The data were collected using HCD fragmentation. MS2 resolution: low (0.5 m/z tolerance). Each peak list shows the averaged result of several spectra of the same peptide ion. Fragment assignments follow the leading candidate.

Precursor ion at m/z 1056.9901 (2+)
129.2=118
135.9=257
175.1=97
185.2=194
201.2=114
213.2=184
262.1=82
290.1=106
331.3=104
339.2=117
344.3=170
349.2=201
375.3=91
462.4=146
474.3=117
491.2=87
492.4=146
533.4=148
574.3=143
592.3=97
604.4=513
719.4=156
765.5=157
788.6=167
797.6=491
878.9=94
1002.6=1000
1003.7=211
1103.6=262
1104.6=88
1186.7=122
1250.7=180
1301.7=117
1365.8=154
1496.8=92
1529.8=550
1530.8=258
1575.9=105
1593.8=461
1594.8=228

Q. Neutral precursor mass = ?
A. (m/z − 1.00728) × 2 = 2111.966 Da.

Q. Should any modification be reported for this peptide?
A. Yes, namely oxidation on M9.

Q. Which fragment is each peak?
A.
y1 +R	175.1
y2 +S	262.1
y3 +S	349.2
y4 +L	462.4
y5 +A	533.4
y6 +A	604.4
y7 +D	719.4
y9 +PW	1002.6
y10 +T	1103.6
y11 +M[Oxidation]	1250.7
y12 +D	1365.8
y13 +M	1496.8
y14 +P	1593.8
y14(2+)	797.6
y15(2+) +Y	878.9
b2 +VL	213.2
y3-H2O	331.3
y14-H2O(2+)	788.6
b4-H2O	339.2
a2	185.2
a5	492.4
y9 13C	1003.7
y10 13C	1104.6
y14 13C	1594.8

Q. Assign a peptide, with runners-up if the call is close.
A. VLGSYPMDM[Oxidation]TPWDAALSSR
Posterior probability: 0.99
Competing matches: none